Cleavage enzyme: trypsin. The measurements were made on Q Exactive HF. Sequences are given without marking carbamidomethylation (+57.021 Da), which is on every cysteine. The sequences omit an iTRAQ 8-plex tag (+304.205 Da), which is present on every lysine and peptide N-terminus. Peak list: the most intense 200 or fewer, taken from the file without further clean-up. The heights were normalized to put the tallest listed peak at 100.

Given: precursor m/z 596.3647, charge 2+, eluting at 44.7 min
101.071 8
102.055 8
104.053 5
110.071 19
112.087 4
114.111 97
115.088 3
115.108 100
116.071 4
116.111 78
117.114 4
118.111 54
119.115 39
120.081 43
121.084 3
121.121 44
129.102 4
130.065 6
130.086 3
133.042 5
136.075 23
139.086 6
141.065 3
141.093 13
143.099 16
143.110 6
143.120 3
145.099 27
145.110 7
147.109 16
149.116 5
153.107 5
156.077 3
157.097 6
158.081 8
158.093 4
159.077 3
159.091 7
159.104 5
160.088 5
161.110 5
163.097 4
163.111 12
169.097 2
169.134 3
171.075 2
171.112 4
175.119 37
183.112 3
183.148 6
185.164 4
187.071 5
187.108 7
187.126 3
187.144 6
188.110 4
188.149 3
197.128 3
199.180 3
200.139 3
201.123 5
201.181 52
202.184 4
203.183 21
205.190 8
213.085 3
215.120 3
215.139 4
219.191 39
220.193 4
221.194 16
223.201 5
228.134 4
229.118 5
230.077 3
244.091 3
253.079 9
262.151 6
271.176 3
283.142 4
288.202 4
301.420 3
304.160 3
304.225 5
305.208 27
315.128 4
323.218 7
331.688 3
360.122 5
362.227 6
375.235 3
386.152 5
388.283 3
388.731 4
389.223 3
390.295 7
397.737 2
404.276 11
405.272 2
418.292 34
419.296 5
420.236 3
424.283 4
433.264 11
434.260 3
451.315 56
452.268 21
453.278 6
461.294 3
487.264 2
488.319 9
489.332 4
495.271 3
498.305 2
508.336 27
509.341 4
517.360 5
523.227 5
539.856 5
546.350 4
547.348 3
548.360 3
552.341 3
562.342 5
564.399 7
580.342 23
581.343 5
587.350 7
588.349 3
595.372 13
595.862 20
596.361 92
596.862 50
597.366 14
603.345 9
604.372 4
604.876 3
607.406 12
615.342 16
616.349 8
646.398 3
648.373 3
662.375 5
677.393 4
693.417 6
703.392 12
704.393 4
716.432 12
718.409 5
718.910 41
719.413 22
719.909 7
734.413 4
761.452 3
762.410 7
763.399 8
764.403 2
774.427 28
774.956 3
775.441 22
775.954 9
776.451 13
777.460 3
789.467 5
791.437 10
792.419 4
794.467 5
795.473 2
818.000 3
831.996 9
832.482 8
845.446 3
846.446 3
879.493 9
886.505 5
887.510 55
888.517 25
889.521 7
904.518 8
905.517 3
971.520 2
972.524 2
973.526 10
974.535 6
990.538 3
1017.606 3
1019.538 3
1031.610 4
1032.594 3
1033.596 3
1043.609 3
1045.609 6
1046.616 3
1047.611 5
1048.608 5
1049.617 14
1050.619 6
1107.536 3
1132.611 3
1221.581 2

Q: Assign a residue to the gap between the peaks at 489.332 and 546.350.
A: Observed difference: 57.018. Matching residue: glycine (G). Residue mass: 57.021.

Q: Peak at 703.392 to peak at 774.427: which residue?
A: Observed difference: 71.035. Matching residue: alanine (A). Residue mass: 71.037.

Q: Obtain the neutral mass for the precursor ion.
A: 1190.715 Da = 2 × (m/z − 1.00728).

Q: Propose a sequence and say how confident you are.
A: LAGMNLIR
How sure: 99%
Could also be: none

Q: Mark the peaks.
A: [(115.11, "reporter ion"), (114.11, "reporter ion"), (596.36, "prec++"), (116.11, "reporter ion"), (118.11, "reporter ion"), (596.86, "prec++ 13C"), (121.12, "reporter ion"), (119.12, "reporter ion"), (175.12, "y1"), (418.29, "b1"), (774.43, "y7"), (597.37, "prec++ 13C2"), (703.39, "y6"), (791.44, "b5"), (904.52, "b6"), (587.35, "prec-H2O++"), (390.30, "a1"), (419.30, "b1 13C"), (886.51, "b6-H2O"), (104.05, "immonium M"), (489.33, "b2"), (546.35, "b3"), (112.09, "immonium R-NH3"), (677.39, "b4"), (704.39, "y6 13C"), (117.11, "reporter ion"), (158.09, "y1-NH3"), (288.20, "y2"), (271.18, "y2-NH3"), (1017.61, "b7"), (905.52, "b6 13C"), (498.31, "y4-NH3")]

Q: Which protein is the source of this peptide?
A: Dipeptidase (C7M84_020850, A0A3R7P503), residues 418 to 425.

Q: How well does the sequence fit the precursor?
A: Calculated m/z: 596.3629; error: +3.0 ppm.